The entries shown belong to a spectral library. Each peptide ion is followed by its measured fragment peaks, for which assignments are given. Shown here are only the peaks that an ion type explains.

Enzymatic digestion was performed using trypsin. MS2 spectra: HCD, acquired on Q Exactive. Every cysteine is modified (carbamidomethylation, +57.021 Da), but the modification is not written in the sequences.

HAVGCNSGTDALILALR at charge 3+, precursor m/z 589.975
158.092 456 y1-NH3
175.118 579 y1
209.103 204 b2
256.092 477 internal GTD-H2O
274.102 368 internal GTD
288.202 250 y2
345.139 263 internal GTDA
354.646 209 b7-H2O++
359.238 435 y3
363.651 185 b7++
472.323 978 y4
491.192 253 b10-H2O++
525.221 191 b5
526.713 240 b11-H2O++
527.205 136 b11-NH3++
535.717 162 b11++
585.405 999 y5
639.263 231 b6
698.490 515 y6
726.297 138 b7
769.527 291 y7
884.550 306 y8
1042.625 165 y10
1070.427 297 b11
1183.511 193 b12
Certainty: firm, 99%

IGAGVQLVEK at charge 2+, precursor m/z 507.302
72.081 101 imm. V
84.081 27 imm. K-NH3
86.097 999 imm. L/I
101.071 26 imm. Q
129.102 55 y1-H2O
130.086 15 y1-NH3
143.117 140 a2
147.112 74 y1
171.112 333 b2
228.133 14 internal VQ
242.149 48 b3
258.144 30 y2-H2O
276.154 43 y2
285.154 58 internal GVQ
299.170 29 b4
358.217 14 y6++
370.243 36 a5
375.223 56 y3
398.238 25 b5
488.306 46 y4
498.300 54 prec-H2O++
526.293 26 b6
598.354 13 y5-H2O
599.333 32 y5-NH3
616.365 92 y5
715.433 51 y6
772.453 168 y7
843.489 171 y8
900.510 410 y9
Certainty: firm, 99%

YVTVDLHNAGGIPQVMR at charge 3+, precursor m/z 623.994
136.075 942 imm. Y
143.118 58 internal GI-CO
171.112 74 internal GI
173.128 96 internal VT-CO
175.118 220 y1
198.122 114 internal PQ-CO
201.122 94 internal VT
226.118 186 internal PQ
235.143 999 a2
251.149 51 internal LH
263.138 232 b2
315.672 230 y5++
533.287 58 y4
590.309 303 y11++
630.336 793 y5
646.846 112 y12++
704.357 197 y13++
753.896 89 y14++
795.410 52 y15-H2O++
795.903 119 y15-NH3++
800.446 106 y7
804.416 718 y15++
853.947 82 y16++
857.463 288 y8
928.498 217 y9
1042.542 354 y10
1127.542 116 b11
1179.605 100 y11
Certainty: firm, 99%

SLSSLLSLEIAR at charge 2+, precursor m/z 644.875
102.055 48 imm. E
157.133 127 internal IA-CO
173.128 999 a2
175.118 302 y1
185.128 113 internal IA
201.122 586 b2
215.137 39 internal LE-CO
243.133 42 internal LE
246.156 48 y2
270.144 200 b3-H2O
288.154 158 b3
357.174 239 b4-H2O
359.238 101 y3
470.258 145 b5-H2O
488.277 172 b5
601.359 136 b6
688.395 783 b7
801.479 835 b8
914.563 168 y8
1001.588 249 y9
1088.624 627 y10
Certainty: firm, 99%

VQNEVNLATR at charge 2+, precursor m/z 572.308
84.045 130 imm. E-H2O
86.097 999 imm. L/I
101.071 202 imm. Q
102.055 113 imm. E
175.118 544 y1
211.107 91 b2-NH3
228.133 258 b2
513.767 104 y9-H2O++
574.324 88 y5
673.397 104 y6
802.431 74 y7
916.479 445 y8
Certainty: firm, 98%

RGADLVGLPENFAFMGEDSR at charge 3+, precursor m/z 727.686
171.112 79 internal GL
175.118 248 y1
199.106 85 internal PE-CO
227.101 144 internal PE
262.149 245 y2
341.143 315 internal PEN
400.191 81 b4
488.211 116 y4-H2O
506.218 72 y4
561.792 84 b11++
563.238 461 y5
612.340 110 b6
635.332 384 b12++
669.367 418 b7
694.275 370 y6
700.299 167 y12++
754.453 222 a8
782.449 999 b8
841.345 592 y7
912.382 473 y8
1008.547 140 b10
1059.440 128 y9
1122.587 251 b11
1173.500 91 y10
1340.689 87 b13
1399.579 190 y12
Certainty: firm, 99%